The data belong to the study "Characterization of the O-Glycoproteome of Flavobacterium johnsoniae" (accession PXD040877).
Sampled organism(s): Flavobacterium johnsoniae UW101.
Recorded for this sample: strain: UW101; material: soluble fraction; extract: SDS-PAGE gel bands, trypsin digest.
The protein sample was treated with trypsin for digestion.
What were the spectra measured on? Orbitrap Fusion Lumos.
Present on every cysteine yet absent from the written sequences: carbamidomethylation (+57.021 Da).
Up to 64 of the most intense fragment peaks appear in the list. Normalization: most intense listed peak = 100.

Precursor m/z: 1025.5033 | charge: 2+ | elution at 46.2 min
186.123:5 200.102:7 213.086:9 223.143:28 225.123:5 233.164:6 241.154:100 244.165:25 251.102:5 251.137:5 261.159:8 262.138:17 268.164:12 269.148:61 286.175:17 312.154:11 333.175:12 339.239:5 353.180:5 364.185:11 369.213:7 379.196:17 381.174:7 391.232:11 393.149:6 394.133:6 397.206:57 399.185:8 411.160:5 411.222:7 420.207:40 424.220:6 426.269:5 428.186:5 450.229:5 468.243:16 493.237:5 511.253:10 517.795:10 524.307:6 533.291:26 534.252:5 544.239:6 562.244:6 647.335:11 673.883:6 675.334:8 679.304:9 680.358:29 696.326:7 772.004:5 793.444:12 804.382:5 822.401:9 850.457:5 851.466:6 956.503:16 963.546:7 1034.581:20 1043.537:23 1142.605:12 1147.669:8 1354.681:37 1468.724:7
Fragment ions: 262.138 y2, 333.175 y3, 420.207 y4, 533.291 y5, 680.358 y6, 793.444 y7, 956.503 y8, 1043.537 y9, 1142.605 y10, 1354.681 y12, 1468.724 y13, 269.148 b2, 397.206 b3, 468.243 b4, 696.326 b6, 251.137 b2-H2O, 379.196 b3-H2O, 450.229 b4-H2O, 679.304 b6-NH3, 241.154 a2, 369.213 a3, 200.102 internal QA, 213.086 internal PD, 233.164 internal LF-CO, 251.102 internal SY, 261.159 internal LF, 312.154 internal PDV, 364.185 internal SYL, 399.185 internal PDVS, 424.220 internal YLF, 428.186 internal QANN, 511.253 internal SYLF, 675.334 internal PDVSYL
Proposed peptide: [Delta:H(2)C(2)]-ELQANNPDVSYLFLSADK (0.90)
Calculated mass: 2049.0055 Da
Mass error: -6.6 ppm
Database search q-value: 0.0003
From protein: Alkyl hydroperoxide reductase/ Thiol specific antioxidant/ Mal allergen (Fjoh_3503, A5FE43)
Taxon: Flavobacterium johnsoniae
Residues the ladder does not order: E1-L2, P7-D8, D17-K18